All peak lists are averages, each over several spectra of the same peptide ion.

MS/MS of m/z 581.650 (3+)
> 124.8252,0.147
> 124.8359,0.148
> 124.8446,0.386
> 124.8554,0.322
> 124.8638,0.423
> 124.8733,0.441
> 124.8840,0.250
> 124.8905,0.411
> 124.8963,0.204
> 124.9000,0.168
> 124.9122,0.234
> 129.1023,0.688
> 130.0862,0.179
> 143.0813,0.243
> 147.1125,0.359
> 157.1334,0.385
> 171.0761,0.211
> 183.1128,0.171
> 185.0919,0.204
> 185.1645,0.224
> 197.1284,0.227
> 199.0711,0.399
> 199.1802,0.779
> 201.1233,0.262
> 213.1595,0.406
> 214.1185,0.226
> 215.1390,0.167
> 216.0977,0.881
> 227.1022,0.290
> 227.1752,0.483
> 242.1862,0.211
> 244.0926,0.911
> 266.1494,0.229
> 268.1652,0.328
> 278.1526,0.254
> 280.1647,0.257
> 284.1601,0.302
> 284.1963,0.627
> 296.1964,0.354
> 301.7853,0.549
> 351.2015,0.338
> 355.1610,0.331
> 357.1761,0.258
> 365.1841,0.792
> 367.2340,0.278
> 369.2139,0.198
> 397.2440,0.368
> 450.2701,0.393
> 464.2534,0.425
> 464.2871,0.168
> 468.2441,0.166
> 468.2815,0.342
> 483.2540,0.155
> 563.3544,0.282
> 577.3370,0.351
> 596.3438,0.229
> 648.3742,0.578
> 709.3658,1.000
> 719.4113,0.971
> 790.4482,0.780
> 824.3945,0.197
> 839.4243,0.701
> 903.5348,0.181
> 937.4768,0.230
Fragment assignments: 129.1023 y(1)-H2O, 130.0862 y(1)-NH3, 147.1125 y(1), 214.1185 internal-AAA, 278.1526 y(2), 280.1647 y(5)-H2O++, 284.1963 internal-ALV, 351.2015 y(7)-H2O++, 355.1610 internal-PEQ, 365.1841 y(3), 397.2440 internal-LK(+58.01)P, 464.2534 y(4), 468.2441 b(4)-H2O, 577.3370 y(5), 648.3742 y(6), 719.4113 y(7), 790.4482 y(8), 903.5348 y(9)
Proposed sequence: GELK(+58.01)PEQLAAALVSMK
Assignment confidence: confident
Modifications: carboxymethylation on K4 | Chemical formula: C76H131N19O25S | Monoisotopic mass: 1741.9284 Da | Share of listed intensity explained: 33% | Bonds covered: 9 of 15 | Source protein: Bifunctional protein TrpGD (trpGD, P00904) | Position in protein: 228-243

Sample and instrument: Taxon: Escherichia coli. Fragment ions were generated by HCD.